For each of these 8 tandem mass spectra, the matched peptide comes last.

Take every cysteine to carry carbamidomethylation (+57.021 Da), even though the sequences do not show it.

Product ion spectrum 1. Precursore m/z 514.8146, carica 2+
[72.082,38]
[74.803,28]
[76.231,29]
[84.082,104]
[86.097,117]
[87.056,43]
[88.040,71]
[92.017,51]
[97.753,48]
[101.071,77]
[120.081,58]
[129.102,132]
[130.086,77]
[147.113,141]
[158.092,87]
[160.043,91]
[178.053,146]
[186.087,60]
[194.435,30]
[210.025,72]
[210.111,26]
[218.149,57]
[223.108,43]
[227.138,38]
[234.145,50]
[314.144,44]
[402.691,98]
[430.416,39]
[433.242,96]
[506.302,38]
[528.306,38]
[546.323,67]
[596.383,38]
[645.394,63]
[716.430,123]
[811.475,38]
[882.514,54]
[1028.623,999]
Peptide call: RLGGLVNTAK
How sure: 0.90
Mass error: +0.8 ppm
Precursor neutral mass: 1027.615 Da
Explained peaks:
m/z 147.113: y1+ +K
m/z 218.149: y2+ +A
m/z 433.242: y4+ +NT
m/z 645.394: y6+ +LV
m/z 596.383: b6+
m/z 811.475: b8+ +NT
m/z 882.514: b9+ +A
m/z 129.102: y1-H2O+
m/z 130.086: y1-NH3+
m/z 506.302: p-NH3++
m/z 1028.623: p+
m/z 72.082: imm. V
m/z 84.082: imm. K-NH3
m/z 86.097: imm. L/I
m/z 87.056: imm. N

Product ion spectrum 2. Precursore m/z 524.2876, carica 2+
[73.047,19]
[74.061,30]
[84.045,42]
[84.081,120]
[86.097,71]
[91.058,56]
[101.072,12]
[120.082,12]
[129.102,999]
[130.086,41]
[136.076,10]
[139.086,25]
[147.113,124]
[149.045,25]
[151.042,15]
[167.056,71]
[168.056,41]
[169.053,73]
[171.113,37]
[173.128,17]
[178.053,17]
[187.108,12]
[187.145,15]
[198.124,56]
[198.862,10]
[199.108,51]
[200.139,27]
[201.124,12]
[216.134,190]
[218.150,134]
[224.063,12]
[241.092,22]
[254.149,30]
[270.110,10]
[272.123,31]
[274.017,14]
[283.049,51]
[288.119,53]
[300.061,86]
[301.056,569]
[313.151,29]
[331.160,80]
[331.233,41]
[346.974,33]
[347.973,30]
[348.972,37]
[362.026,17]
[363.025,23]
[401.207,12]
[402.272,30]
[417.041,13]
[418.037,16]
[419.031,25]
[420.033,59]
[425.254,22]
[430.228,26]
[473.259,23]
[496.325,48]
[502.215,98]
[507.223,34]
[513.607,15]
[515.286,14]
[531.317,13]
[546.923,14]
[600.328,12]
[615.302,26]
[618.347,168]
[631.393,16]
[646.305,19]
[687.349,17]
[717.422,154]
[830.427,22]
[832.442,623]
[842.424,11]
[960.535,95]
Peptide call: SKDVSEAIAK
How sure: 0.99
Mass error: -0.1 ppm
Precursor neutral mass: 1046.561 Da
Explained peaks:
m/z 147.113: y1+ +K
m/z 218.150: y2+ +A
m/z 331.233: y3+ +I
m/z 402.272: y4+ +A
m/z 531.317: y5+ +E
m/z 618.347: y6+ +S
m/z 832.442: y8+ +DV
m/z 960.535: y9+ +K
m/z 216.134: b2+ +SK
m/z 331.160: b3+ +D
m/z 430.228: b4+ +V
m/z 646.305: b6+ +SE
m/z 830.427: b8+ +AI
m/z 129.102: y1-H2O+
m/z 130.086: y1-NH3+
m/z 200.139: y2-H2O+
m/z 201.124: y2-NH3+
m/z 198.124: b2-H2O+
m/z 199.108: b2-NH3+
m/z 313.151: b3-H2O+
m/z 515.286: p-H2O++
m/z 270.110: int. SEA-H2O
m/z 288.119: int. SEA
m/z 84.045: imm. E-H2O
m/z 84.081: imm. K-NH3
m/z 86.097: imm. L/I

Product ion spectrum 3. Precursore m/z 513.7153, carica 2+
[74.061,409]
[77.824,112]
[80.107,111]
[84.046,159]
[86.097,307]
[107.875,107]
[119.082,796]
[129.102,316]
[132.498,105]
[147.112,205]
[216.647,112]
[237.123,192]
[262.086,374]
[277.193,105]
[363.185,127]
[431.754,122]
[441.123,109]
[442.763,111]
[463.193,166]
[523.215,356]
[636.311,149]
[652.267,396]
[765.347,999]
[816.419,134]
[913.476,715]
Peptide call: TCLECSEK
How sure: 0.99
Mass error: +0.3 ppm
Precursor neutral mass: 1025.416 Da
Explained peaks:
m/z 147.112: y1+ +K
m/z 363.185: y3+ +SE
m/z 523.215: y4+ +C
m/z 652.267: y5+ +E
m/z 765.347: y6+ +L
m/z 463.193: y7++ +C
m/z 262.086: b2+ +TC
m/z 129.102: y1-H2O+
m/z 74.061: a1+
m/z 84.046: imm. E-H2O
m/z 86.097: imm. L/I

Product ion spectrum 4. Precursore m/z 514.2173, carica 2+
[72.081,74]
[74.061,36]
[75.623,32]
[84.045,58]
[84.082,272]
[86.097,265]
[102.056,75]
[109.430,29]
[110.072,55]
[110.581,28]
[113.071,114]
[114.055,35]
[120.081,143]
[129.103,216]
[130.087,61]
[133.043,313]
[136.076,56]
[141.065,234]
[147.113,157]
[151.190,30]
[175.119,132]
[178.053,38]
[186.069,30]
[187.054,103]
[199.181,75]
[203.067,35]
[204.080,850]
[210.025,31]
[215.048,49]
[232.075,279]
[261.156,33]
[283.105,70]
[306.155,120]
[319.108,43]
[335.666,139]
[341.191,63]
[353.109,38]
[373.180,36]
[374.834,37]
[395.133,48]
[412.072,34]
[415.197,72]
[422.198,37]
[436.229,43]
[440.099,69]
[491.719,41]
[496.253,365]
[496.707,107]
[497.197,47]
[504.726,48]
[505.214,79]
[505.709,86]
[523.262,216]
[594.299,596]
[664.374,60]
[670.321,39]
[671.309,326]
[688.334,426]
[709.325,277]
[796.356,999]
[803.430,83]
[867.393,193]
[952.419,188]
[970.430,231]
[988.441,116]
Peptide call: CASDASFNR
How sure: 0.99
Mass error: +1.1 ppm
Precursor neutral mass: 1026.420 Da
Explained peaks:
m/z 175.119: y1+ +R
m/z 436.229: y3+ +FN
m/z 523.262: y4+ +S
m/z 594.299: y5+ +A
m/z 709.325: y6+ +D
m/z 796.356: y7+ +S
m/z 867.393: y8+ +A
m/z 232.075: b2+ +CA
m/z 319.108: b3+ +S
m/z 133.043: a1+
m/z 204.080: a2+
m/z 505.214: p-H2O++
m/z 505.709: p-NH3++
m/z 203.067: int. SD
m/z 120.081: imm. F

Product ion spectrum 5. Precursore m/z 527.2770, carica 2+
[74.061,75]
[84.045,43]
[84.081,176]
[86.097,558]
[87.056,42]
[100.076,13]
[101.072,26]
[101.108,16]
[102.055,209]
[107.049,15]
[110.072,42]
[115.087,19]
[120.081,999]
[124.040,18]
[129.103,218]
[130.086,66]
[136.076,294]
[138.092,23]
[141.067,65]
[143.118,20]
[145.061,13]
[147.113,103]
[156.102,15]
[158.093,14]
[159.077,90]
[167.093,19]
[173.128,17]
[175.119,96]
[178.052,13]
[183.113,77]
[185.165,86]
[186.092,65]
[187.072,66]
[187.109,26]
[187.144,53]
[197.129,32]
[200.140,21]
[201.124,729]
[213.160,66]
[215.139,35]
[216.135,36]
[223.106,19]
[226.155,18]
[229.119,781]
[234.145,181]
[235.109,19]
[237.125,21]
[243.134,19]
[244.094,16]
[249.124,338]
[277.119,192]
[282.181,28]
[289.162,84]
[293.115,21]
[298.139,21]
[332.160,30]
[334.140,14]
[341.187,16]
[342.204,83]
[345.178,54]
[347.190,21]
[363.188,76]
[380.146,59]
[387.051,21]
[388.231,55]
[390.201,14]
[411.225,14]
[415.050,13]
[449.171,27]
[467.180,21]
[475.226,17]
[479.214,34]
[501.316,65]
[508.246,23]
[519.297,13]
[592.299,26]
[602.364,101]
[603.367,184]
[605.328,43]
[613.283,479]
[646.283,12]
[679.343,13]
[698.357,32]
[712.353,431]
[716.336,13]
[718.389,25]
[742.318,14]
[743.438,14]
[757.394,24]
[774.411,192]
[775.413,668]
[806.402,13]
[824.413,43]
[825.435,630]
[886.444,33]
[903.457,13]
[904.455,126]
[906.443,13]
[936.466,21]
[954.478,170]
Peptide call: VEIVSYESK
How sure: 0.99
Mass error: +0.4 ppm
Precursor neutral mass: 1052.539 Da
Explained peaks:
m/z 147.113: y1+ +K
m/z 234.145: y2+ +S
m/z 363.188: y3+ +E
m/z 613.283: y5+ +SY
m/z 712.353: y6+ +V
m/z 825.435: y7+ +I
m/z 954.478: y8+ +E
m/z 229.119: b2+ +VE
m/z 342.204: b3+ +I
m/z 129.103: y1-H2O+
m/z 130.086: y1-NH3+
m/z 216.135: y2-H2O+
m/z 345.178: y3-H2O+
m/z 508.246: y4-H2O+
m/z 298.139: y5-H2O++
m/z 936.466: y8-H2O+
m/z 201.124: a2+
m/z 185.165: int. IV-CO
m/z 187.109: int. VS
m/z 213.160: int. IV
m/z 215.139: int. EI-CO
m/z 243.134: int. EI
m/z 293.115: int. YE
m/z 380.146: int. SYE
m/z 467.180: int. SYES
m/z 479.214: int. VSYE
m/z 84.045: imm. E-H2O
m/z 84.081: imm. K-NH3
m/z 86.097: imm. L/I
m/z 101.108: imm. K
m/z 102.055: imm. E
m/z 136.076: imm. Y

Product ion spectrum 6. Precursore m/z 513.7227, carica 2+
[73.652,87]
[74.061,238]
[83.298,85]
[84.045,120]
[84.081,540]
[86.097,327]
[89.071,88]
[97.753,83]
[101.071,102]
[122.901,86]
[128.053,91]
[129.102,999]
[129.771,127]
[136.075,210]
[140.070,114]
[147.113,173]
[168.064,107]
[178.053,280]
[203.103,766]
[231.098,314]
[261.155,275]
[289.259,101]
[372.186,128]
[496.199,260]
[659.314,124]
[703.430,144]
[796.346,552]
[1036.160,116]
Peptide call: TEENYENK
How sure: 0.90
Mass error: +0.7 ppm
Precursor neutral mass: 1025.431 Da
Explained peaks:
m/z 147.113: y1+ +K
m/z 261.155: y2+ +N
m/z 796.346: y6+
m/z 231.098: b2+ +TE
m/z 129.102: y1-H2O+
m/z 372.186: y3-H2O+
m/z 74.061: a1+
m/z 203.103: a2+
m/z 84.045: imm. E-H2O
m/z 84.081: imm. K-NH3
m/z 136.075: imm. Y

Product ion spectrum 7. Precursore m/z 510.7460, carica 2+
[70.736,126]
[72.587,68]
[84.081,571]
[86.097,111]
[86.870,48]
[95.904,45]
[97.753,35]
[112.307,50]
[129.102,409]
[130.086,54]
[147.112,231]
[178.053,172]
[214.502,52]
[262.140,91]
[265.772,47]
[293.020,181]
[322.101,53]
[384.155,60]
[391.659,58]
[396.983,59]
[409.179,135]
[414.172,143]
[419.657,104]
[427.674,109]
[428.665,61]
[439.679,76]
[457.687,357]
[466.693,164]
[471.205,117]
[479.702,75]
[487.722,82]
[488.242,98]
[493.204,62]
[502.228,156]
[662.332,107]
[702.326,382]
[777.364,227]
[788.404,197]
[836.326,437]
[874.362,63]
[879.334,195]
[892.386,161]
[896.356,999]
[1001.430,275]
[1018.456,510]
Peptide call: KDDGTELDK
How sure: 0.99
Mass error: +0.3 ppm
Precursor neutral mass: 1019.477 Da
Explained peaks:
m/z 147.112: y1+ +K
m/z 262.140: y2+ +D
m/z 662.332: y6+
m/z 777.364: y7+ +D
m/z 892.386: y8+ +D
m/z 874.362: b8+
m/z 129.102: y1-H2O+
m/z 130.086: y1-NH3+
m/z 502.228: p-NH3++
m/z 84.081: imm. K-NH3
m/z 86.097: imm. L/I

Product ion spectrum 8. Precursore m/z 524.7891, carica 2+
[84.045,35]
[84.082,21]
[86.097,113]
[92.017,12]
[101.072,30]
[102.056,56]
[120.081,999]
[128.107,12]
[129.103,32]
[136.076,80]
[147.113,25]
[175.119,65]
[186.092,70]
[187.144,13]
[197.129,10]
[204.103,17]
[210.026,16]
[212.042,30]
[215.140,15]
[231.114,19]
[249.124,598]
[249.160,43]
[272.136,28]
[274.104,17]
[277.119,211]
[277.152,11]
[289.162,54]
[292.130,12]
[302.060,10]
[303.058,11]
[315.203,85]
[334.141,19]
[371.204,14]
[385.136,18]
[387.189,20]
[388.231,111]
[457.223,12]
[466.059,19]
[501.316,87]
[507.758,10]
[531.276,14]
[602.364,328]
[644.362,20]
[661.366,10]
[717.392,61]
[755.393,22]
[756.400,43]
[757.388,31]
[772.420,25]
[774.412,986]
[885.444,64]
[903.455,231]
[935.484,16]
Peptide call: IYQITDPAK
How sure: 0.90
Mass error: +3.4 ppm
Precursor neutral mass: 1047.564 Da
Explained peaks:
m/z 147.113: y1+ +K
m/z 315.203: y3+ +PA
m/z 531.276: y5+ +TD
m/z 644.362: y6+ +I
m/z 772.420: y7+ +Q
m/z 935.484: y8+ +Y
m/z 277.152: b2+ +IY
m/z 129.103: y1-H2O+
m/z 755.393: y7-NH3+
m/z 885.444: b8-NH3+
m/z 249.160: a2+
m/z 84.045: imm. Q-NH3
m/z 84.082: imm. K-NH3
m/z 86.097: imm. L/I
m/z 101.072: imm. Q
m/z 136.076: imm. Y

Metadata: Source organism: Flavobacterium johnsoniae. Enzyme: trypsin. MS/MS acquired on Q Exactive Plus. These are deconvoluted peaks, so an ion of higher charge, the precursor included, can appear at its 1+ m/z.